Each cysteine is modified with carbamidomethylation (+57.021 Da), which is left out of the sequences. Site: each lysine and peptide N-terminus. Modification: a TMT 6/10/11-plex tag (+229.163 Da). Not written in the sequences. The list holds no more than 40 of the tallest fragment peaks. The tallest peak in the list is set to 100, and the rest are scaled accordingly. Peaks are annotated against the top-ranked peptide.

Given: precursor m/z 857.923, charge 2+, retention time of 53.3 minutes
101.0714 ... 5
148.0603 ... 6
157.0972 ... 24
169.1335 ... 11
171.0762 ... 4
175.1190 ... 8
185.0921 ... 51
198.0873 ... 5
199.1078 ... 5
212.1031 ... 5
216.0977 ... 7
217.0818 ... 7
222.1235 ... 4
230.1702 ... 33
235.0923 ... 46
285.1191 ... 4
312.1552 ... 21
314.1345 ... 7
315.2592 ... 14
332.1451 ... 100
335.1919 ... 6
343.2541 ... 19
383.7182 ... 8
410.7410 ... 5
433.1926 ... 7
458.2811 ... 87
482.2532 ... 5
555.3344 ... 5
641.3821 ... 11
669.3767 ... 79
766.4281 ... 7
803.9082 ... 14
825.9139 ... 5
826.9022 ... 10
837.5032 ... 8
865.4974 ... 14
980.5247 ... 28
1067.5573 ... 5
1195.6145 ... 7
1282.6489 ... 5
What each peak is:
148.0603 y1 +E
235.0923 y2 +S
332.1451 y3 +P
433.1926 y4 +T
343.2541 b1 +I
458.2811 b2 +D
555.3344 b3 +P
669.3767 b4 +N
766.4281 b5 +P
865.4974 b6 +V
980.5247 b7 +D
1067.5573 b8 +S
1195.6145 b9 +Q
1282.6489 b10 +S
217.0818 y2-H2O
314.1345 y3-H2O
315.2592 a1
641.3821 a4
837.5032 a6
157.0972 int. PS-CO
185.0921 int. PS
198.0873 int. SQ-H2O
199.1078 int. TP
212.1031 int. PN
216.0977 int. SQ
312.1552 int. PVD
101.0714 imm Q
230.1702 intact tag
What it could be:
1. IDPNPVDSQSTPSE 0.90
PTMs: only the fixed ones
Elemental formula: C69[13C]4H116N17[15N]O29
Monoisotopic mass: 1713.8260 Da
Intensity explained: 88%
Bonds covered: 13 of 13
Protein match: TIP41-like protein (Tiprl, Q8BH58)
Species: Mus musculus
Observed mass: 1713.831 Da

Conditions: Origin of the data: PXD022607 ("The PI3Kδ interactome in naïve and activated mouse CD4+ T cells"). Species sampled: Mus musculus. Streptavidin pull-down of p110δ-AviTag or control from lysates; in-gel trypsin digestion; TMT10plex labelling; high-pH reversed-phase fractionation; nLC-MS/MS on Q Exactive Plus with HCD. The sample: material: CD4+ T cell blasts; extract: streptavidin affinity purification; mixed: p110δ-AviTag vs control pull-down, unstimulated vs TCR-stimulated. Proteolytic enzyme: trypsin. For these measurements the instrument was Q Exactive Plus and fragmentation was done by HCD.